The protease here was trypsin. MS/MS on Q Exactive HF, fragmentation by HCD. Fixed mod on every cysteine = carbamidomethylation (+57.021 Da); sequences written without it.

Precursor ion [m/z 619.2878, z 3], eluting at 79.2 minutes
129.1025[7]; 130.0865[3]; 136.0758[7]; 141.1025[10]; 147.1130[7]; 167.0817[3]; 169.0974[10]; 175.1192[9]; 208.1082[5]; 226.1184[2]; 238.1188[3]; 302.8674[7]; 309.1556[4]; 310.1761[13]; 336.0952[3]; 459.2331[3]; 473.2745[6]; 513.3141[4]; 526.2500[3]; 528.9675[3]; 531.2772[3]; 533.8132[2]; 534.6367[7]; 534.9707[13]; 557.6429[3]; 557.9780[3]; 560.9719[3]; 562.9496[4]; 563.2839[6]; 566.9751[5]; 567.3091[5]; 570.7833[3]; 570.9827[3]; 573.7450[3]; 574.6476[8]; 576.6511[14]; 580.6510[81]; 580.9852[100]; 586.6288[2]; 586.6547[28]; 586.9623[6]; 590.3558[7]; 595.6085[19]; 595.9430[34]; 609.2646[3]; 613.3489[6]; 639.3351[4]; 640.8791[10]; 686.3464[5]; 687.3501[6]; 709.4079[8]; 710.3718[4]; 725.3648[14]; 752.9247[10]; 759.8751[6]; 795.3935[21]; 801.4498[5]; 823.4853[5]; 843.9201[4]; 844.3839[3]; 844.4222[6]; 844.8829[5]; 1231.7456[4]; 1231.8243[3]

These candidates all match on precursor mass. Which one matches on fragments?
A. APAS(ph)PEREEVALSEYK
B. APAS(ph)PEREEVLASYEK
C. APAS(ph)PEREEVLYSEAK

A
b and y ion matches: 10 for A, 7 for B and 6 for C.

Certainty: high, 99%
Peak labels: 129.1025 = y1-H2O, 130.0865 = y1-NH3, 136.0758 = Y immonium, 141.1025 = a2, 147.1130 = y1, 169.0974 = b2, 309.1556 = b4-H3PO4, 310.1761 = y2, 336.0952 = int(PAS(ph)), 526.2500 = y4, 573.7450 = b10++, 586.6288 = precursor-H3PO4+++, 595.6085 = y15+++, 595.9430 = y15+++ 13C, 609.2646 = b11++, 639.3351 = y5, 710.3718 = y6, 725.3648 = y12++, 759.8751 = y13-H3PO4++, 795.3935 = y14-H3PO4++, 843.9201 = y15-H3PO4++, 844.3839 = y14++, 844.4222 = y15-H3PO4++ 13C, 844.8829 = y14++ 13C